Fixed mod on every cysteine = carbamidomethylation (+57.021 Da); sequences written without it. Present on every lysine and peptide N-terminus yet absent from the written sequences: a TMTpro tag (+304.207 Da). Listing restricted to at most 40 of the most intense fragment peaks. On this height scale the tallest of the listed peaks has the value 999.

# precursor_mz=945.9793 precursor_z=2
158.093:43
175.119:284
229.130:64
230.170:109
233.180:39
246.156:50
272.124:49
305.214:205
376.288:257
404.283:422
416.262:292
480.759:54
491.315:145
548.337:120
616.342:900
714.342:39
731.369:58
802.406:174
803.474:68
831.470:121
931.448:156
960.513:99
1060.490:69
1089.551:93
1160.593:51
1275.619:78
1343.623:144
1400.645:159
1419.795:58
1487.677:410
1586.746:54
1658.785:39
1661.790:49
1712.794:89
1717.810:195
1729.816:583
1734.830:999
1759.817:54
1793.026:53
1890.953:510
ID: VSGPWEEADAEAVAR
P(correct): 0.99
PTMs: only the fixed ones
Precursor error: -0.2 ppm
Intensity explained: 68%
Cleavages seen: 11 of 14
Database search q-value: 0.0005
Species: Homo sapiens
Neutral mass: 1889.944 Da
What each peak is: 158.09 (y1-NH3); 175.12 (y1); 229.13 (y2-NH3); 246.16 (y2); 272.12 (internal-AEA); 305.21 (cleaved tag); 376.29 (a1); 404.28 (b1); 416.26 (y4); 491.32 (b2); 548.34 (b3); 616.34 (y6); 714.34 (y7-NH3); 731.37 (y7); 802.41 (y8); 803.47 (a5); 831.47 (b5); 931.45 (y9); 960.51 (b6); 1060.49 (y10); 1089.55 (b7); 1160.59 (b8); 1275.62 (b9); 1343.62 (y12); 1400.65 (y13); 1487.68 (y14); 1890.95 (precursor)

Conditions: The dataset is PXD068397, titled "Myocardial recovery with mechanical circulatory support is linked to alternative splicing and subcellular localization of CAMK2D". The sample analysed here came from Homo sapiens. Proteolysis: trypsin. Spectra were acquired on Q Exactive HF-X. Where isotope peaks gave a fragment's charge, it was converted to its singly charged m/z.